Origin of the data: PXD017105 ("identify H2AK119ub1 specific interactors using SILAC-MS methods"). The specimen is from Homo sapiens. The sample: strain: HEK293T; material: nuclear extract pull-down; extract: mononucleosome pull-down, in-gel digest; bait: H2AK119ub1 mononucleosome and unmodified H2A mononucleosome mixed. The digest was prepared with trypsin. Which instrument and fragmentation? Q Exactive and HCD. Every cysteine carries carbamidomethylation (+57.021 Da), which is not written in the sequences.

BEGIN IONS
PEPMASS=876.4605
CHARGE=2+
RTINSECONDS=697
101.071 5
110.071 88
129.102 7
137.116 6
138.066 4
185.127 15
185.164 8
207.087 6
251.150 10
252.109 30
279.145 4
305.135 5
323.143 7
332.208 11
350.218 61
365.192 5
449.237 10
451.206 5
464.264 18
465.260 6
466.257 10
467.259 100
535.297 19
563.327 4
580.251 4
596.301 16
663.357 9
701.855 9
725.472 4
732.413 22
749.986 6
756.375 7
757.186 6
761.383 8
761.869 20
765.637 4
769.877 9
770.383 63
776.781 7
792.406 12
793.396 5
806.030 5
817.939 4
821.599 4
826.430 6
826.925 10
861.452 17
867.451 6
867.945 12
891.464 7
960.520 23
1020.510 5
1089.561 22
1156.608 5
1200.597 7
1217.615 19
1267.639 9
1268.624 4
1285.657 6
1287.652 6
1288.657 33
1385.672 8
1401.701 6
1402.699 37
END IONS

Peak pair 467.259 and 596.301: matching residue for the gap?
That is a gap of 129.042, so it matches glutamate (E) (residue mass 129.043).

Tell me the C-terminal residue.
Residue: arginine (R).

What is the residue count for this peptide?
The peptide is 15 residues long.

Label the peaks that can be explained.
185.127 [y1], 467.259 [y4], 596.301 [y5], 732.413 [y6], 861.452 [y7], 960.520 [y8], 1089.561 [y9], 1217.615 [y10], 1288.657 [y11], 1402.699 [y12], 701.855 [y12++], 770.383 [y13++], 826.925 [y14++], 350.218 [b3], 464.264 [b4], 535.297 [b5], 663.357 [b6], 891.464 [b8], 1020.510 [b9], 1156.608 [b10], 1285.657 [b11], 1200.597 [y10-NH3], 1385.672 [y12-NH3], 761.383 [y13-H2O++], 761.869 [y13-NH3++], 332.208 [b3-H2O], 1267.639 [b11-H2O], 1268.624 [b11-NH3], 185.164 [a2], 867.451 [parent-H2O++], 867.945 [parent-NH3++], 251.150 [LH internal], 252.109 [HN internal], 323.143 [HNA internal], 365.192 [LHN internal], 451.206 [HNAQ internal], 101.071 [immonium Q], 110.071 [immonium H]

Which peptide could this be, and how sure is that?
VLHNAQEVEK[+8.0142]EPGQR[+10.0083] [very strong]

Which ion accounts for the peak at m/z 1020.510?
For m/z 1020.510, the assignment is b9: the first 9 residues (VLHNAQEVE), charge 1+.

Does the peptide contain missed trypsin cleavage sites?
No, none.